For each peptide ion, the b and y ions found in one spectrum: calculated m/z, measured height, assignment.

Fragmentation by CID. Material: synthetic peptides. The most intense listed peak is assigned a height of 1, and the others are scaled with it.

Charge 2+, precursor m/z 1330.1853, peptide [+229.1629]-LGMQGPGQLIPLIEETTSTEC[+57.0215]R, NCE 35
pic 400.276 intensité 0.03 (b2), pic 531.316 intensité 0.08 (b3), pic 652.272 intensité 0.03 (y5), pic 659.375 intensité 0.13 (b4)
pic 716.396 intensité 0.12 (b5), pic 753.320 intensité 0.04 (y6), pic 813.449 intensité 0.01 (b6), pic 854.367 intensité 0.12 (y7)
pic 870.471 intensité 0.04 (b7), pic 923.964 intensité 0.02 (y16^2), pic 972.491 intensité 0.02 (y17^2), pic 983.410 intensité 0.13 (y8)
pic 998.529 intensité 0.25 (b8), pic 1111.613 intensité 0.48 (b9), pic 1112.452 intensité 0.34 (y9), pic 1130.551 intensité 0.01 (y20^2)
pic 1159.062 intensité 0.02 (y21^2), pic 1224.697 intensité 0.72 (b10), pic 1225.536 intensité 0.36 (y10), pic 1338.621 intensité 0.02 (y11)
pic 1434.834 intensité 0.06 (b12), pic 1435.673 intensité 1.00 (y12), pic 1547.918 intensité 0.08 (b13), pic 1548.757 intensité 0.18 (y13)
pic 1661.841 intensité 0.13 (y14), pic 1676.961 intensité 0.05 (b14), pic 1789.900 intensité 0.02 (y15), pic 1806.003 intensité 0.04 (b15)
pic 1846.922 intensité 0.04 (y16), pic 1907.051 intensité 0.03 (b16), pic 1943.974 intensité 0.09 (y17)

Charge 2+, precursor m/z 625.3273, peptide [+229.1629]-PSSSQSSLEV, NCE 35
pic 247.129 intensité 0.17 (y2), pic 360.213 intensité 0.09 (y3), pic 414.255 intensité 0.09 (b2), pic 501.287 intensité 0.09 (b3)
pic 534.277 intensité 0.17 (y5), pic 588.319 intensité 0.09 (b4), pic 662.336 intensité 0.04 (y6), pic 716.378 intensité 0.30 (b5)
pic 749.368 intensité 0.04 (y7), pic 803.410 intensité 0.22 (b6), pic 890.442 intensité 0.39 (b7), pic 1003.526 intensité 1.00 (b8)

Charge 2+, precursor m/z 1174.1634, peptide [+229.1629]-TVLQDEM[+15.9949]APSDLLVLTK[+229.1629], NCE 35
pic 331.218 intensité 0.04 (b1), pic 376.276 intensité 0.15 (y1), pic 430.286 intensité 0.21 (b2), pic 477.323 intensité 0.28 (y2)
pic 543.370 intensité 0.17 (b3), pic 590.407 intensité 0.47 (y3), pic 643.400 intensité 0.02 (y10^2), pic 671.429 intensité 0.15 (b4)
pic 689.476 intensité 0.25 (y4), pic 786.456 intensité 0.89 (b5), pic 802.560 intensité 0.13 (y5), pic 915.498 intensité 1.00 (b6)
pic 1030.671 intensité 0.06 (y7), pic 1062.534 intensité 0.19 (b7), pic 1117.703 intensité 0.06 (y8), pic 1133.571 intensité 0.68 (b8)
pic 1214.756 intensité 0.66 (y9), pic 1230.624 intensité 0.02 (b9), pic 1285.793 intensité 0.17 (y10), pic 1317.656 intensité 0.02 (b10)
pic 1432.683 intensité 0.25 (b11), pic 1545.767 intensité 0.13 (b12), pic 1561.871 intensité 0.15 (y12), pic 1658.851 intensité 0.06 (b13)
pic 1676.898 intensité 0.06 (y13), pic 1757.919 intensité 0.04 (b14), pic 1871.003 intensité 0.04 (b15), pic 1972.051 intensité 0.02 (b16)

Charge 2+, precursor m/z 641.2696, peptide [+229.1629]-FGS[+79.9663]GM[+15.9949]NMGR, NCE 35
pic 232.140 intensité 0.02 (y2), pic 363.181 intensité 0.04 (y3), pic 377.239 intensité 0.07 (b1), pic 434.260 intensité 0.02 (b2)
pic 453.154 intensité 0.03 (y8^2), pic 477.224 intensité 0.07 (y4), pic 601.258 intensité 1.00 (b3), pic 624.259 intensité 0.31 (y5)
pic 658.280 intensité 0.01 (b4), pic 681.281 intensité 0.38 (y6), pic 805.315 intensité 0.06 (b5), pic 848.279 intensité 0.02 (y7)
pic 905.301 intensité 0.04 (y8), pic 919.358 intensité 0.04 (b6), pic 1050.399 intensité 0.03 (b7), pic 1107.420 intensité 0.04 (b8)